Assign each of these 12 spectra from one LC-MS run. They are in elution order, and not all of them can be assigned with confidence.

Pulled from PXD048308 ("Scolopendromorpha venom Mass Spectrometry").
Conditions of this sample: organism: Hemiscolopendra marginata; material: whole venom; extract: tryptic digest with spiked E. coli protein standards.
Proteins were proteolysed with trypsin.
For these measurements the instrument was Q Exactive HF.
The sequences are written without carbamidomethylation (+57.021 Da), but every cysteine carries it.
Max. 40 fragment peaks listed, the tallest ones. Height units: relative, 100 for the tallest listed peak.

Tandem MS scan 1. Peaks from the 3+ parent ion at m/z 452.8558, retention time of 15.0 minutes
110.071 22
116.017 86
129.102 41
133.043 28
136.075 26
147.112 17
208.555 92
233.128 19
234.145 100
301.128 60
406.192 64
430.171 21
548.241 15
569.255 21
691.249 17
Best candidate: YHETCPYGDSK (confidence 99%)
Matched intensity: 66%
Bond coverage: 7 of 10
Source protein: Venom protein (A0A646QEX9)
Residues: 181-191
What each peak is: imm. H = 110.071 | y1-H2O = 129.102 | imm. C(cam) = 133.043 | imm. Y = 136.075 | y1 = 147.112 | y2 = 234.145 | b2 = 301.128 | y4 = 406.192 | b3 = 430.171 | y5 = 569.255 | b5 = 691.249

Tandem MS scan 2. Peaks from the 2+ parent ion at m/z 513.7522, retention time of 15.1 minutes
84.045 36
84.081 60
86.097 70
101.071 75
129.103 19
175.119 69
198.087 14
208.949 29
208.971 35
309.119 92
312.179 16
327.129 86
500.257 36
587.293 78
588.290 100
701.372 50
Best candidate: (pyro)-QSQLSSTHR (confidence 99%)
Matched intensity: 64%
Bond coverage: 5 of 8
Source protein: Venom protein (A0A646QJ12)
Residues: 74-82
What each peak is: a1 = 84.045 | imm. L/I = 86.097 | imm. Q = 101.071 | y1 = 175.119 | b3-H2O = 309.119 | y2 = 312.179 | b3 = 327.129 | y4 = 500.257 | y5 = 587.293

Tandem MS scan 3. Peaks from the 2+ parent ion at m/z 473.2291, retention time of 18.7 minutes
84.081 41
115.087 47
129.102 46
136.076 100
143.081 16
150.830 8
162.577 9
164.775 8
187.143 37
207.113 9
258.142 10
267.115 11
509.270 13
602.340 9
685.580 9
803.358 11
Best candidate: AAYMAYQK (confidence 90%)
Matched intensity: 71%
Bond coverage: 2 of 7
Source protein: Neprilysin (A0A646QID6)
Residues: 616-623
What each peak is: imm. K-NH3 = 84.081 | a2 = 115.087 | y1-H2O = 129.102 | imm. Y = 136.076 | b2 = 143.081 | y2-NH3 = 258.142 | y4 = 509.270

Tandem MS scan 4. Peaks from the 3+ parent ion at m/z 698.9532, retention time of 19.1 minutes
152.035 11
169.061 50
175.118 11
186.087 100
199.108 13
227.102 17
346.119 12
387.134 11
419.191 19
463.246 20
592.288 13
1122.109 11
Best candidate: GQCPEGYVCDEAHEKCR (confidence 90%)
Matched intensity: 86%
Bond coverage: 5 of 16
What each peak is: b2-NH3 = 169.061 | y1 = 175.118 | b2 = 186.087 | int PE-CO = 199.108 | int PE = 227.102 | b3 = 346.119 | int CPE = 387.134 | y3 = 463.246 | y4 = 592.288

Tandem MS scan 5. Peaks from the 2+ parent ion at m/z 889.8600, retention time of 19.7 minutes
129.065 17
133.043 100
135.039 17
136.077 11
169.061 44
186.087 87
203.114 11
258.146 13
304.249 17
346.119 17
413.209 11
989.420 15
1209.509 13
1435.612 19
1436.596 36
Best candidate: GQCPEGYVCDEAHEK (confidence 60%); alternatively another sequence or form (confidence 40%)
What each peak is: imm. C(cam) = 133.043 | imm. Y = 136.077 | b2-NH3 = 169.061 | b2 = 186.087 | y2-H2O = 258.146 | b3 = 346.119 | y3 = 413.209

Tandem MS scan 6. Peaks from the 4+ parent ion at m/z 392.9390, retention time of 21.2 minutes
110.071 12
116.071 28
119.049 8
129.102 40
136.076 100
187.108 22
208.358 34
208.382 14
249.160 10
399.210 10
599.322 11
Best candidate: DGKYYEDVSIHSR (confidence 60%); alternatively another sequence or form (confidence 40%)
What each peak is: imm. H = 110.071 | imm. Y = 136.076 | int VS = 187.108 | y3 = 399.210 | y5 = 599.322

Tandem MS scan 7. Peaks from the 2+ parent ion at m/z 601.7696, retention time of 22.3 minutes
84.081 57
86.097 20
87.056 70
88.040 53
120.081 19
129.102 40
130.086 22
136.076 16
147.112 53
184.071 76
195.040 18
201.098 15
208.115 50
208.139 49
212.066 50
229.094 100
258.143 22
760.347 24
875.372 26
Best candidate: NNVDSSYFEK (confidence 90%)
Matched intensity: 73%
Bond coverage: 4 of 9
Source protein: SLPTX11 (A0A646QE17)
Residues: 23-32
What each peak is: imm. K-NH3 = 84.081 | a1 = 87.056 | imm. D = 88.040 | imm. F = 120.081 | y1-H2O = 129.102 | y1-NH3 = 130.086 | imm. Y = 136.076 | y1 = 147.112 | a2 = 201.098 | b2-NH3 = 212.066 | b2 = 229.094 | y2-H2O = 258.143 | y6 = 760.347 | y7 = 875.372

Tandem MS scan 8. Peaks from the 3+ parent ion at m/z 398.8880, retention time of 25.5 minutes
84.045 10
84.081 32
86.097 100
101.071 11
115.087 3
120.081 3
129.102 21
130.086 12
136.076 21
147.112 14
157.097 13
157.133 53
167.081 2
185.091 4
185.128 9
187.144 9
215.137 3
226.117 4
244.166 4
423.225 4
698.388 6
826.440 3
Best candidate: ALSPQFKFEK (confidence 99%)
Matched intensity: 90%
Bond coverage: 5 of 9
Source protein: Venom protein (A0A646QCE5)
Residues: 199-208
What each peak is: imm. E-H2O = 84.045 | imm. K-NH3 = 84.081 | imm. L/I = 86.097 | imm. Q = 101.071 | imm. F = 120.081 | y1-H2O = 129.102 | y1-NH3 = 130.086 | y1 = 147.112 | int SP-CO = 157.097 | a2 = 157.133 | int SP-H2O = 167.081 | int SP = 185.091 | b2 = 185.128 | int PQ = 226.117 | a3 = 244.166 | y3 = 423.225 | y5 = 698.388 | y6 = 826.440

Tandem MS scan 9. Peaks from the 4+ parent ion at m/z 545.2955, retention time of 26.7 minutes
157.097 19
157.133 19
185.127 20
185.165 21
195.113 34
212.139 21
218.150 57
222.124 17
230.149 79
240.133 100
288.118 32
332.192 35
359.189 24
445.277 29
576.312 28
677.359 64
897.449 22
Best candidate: TKEKSEAIKTTFHTMLNAK (confidence 90%)
Matched intensity: 66%
Bond coverage: 7 of 18
Source protein: Venom protein (A0A646QDF2)
Residues: 143-161
What each peak is: int AI-CO = 157.133 | int AI = 185.127 | b2-H2O = 212.139 | y2 = 218.150 | b2 = 230.149 | int SEA = 288.118 | y3 = 332.192 | b3 = 359.189 | y4 = 445.277 | y5 = 576.312 | y6 = 677.359

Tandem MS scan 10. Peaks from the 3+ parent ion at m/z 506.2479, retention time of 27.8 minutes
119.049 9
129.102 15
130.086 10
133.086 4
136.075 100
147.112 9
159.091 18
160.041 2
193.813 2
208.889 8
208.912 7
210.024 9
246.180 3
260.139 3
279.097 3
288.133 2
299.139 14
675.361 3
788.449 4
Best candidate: YYDTWIDKGEVK (confidence 90%)
Matched intensity: 81%
Bond coverage: 4 of 11
Source protein: Venom protein (A0A646QDF2)
Residues: 96-107
What each peak is: y1-H2O = 129.102 | y1-NH3 = 130.086 | imm. Y = 136.075 | y1 = 147.112 | imm. W = 159.091 | y2 = 246.180 | int TW-CO = 260.139 | int YD = 279.097 | int TW = 288.133 | a2 = 299.139 | y6 = 675.361 | y7 = 788.449

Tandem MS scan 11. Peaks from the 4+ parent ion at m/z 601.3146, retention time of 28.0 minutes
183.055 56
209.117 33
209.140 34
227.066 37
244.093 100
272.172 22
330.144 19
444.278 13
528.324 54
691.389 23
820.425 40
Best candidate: DQVDKEKFTSYLKEYGAKPR (confidence 90%)
Matched intensity: 64%
Bond coverage: 5 of 19
Source protein: Venom protein (A0A646QEX9)
Residues: 325-344
What each peak is: b2-NH3 = 227.066 | b2 = 244.093 | y2 = 272.172 | y5 = 528.324 | y6 = 691.389 | y7 = 820.425

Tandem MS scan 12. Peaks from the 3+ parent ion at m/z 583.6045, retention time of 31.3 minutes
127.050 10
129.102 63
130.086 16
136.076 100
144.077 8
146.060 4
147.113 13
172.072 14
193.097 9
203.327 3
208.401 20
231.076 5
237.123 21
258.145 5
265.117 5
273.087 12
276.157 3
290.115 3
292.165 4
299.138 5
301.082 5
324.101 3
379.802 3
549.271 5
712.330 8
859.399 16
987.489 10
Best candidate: NGYTYYKFYCIEK (confidence 99%)
Matched intensity: 79%
Bond coverage: 7 of 12
Source protein: SLPTX11 (A0A646QDL6)
Residues: 221-233
What each peak is: y1-H2O = 129.102 | y1-NH3 = 130.086 | imm. Y = 136.076 | a2 = 144.077 | y1 = 147.113 | b2 = 172.072 | int YT-CO = 237.123 | y2-H2O = 258.145 | int YT = 265.117 | y2 = 276.157 | int YK = 292.165 | int YC = 324.101 | y4 = 549.271 | y5 = 712.330 | y6 = 859.399 | y7 = 987.489